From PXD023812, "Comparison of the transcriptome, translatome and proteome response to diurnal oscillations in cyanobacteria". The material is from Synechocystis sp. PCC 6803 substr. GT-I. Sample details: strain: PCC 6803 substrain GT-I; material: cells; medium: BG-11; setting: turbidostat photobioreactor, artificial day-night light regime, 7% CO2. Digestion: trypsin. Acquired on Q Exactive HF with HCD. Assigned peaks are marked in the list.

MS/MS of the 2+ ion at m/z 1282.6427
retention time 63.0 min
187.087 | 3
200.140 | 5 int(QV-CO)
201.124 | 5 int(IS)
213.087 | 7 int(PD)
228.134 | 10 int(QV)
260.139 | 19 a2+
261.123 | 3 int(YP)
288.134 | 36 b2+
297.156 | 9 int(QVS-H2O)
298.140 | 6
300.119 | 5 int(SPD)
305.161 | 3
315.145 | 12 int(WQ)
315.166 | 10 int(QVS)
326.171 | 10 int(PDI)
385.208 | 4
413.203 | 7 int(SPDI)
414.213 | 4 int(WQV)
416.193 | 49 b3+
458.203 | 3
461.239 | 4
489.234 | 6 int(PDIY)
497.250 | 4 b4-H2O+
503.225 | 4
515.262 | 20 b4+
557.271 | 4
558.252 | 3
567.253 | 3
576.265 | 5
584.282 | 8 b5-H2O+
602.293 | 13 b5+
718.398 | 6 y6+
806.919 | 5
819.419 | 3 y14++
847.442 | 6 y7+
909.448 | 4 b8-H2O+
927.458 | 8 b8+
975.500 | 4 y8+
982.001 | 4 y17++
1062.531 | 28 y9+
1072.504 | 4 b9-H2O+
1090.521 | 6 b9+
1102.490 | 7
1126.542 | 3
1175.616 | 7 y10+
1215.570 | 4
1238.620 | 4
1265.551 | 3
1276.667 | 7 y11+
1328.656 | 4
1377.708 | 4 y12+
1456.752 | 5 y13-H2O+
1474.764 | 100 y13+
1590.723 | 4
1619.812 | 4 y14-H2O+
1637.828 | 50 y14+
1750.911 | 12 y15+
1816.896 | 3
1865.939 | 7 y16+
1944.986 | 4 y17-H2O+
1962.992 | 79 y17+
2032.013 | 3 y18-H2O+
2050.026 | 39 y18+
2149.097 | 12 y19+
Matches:
  TWQVSPDIYPTTISQETEDLLK 0.99
Modifications: none
Elemental formula: C115H178N26O40
Theoretical neutral mass: 2563.2694 Da
Mass error: +0.6 ppm
Bond coverage: 15 of 21
Organism: Synechocystis sp.
Residues whose order the peaks leave open: T1-W2, T17-K22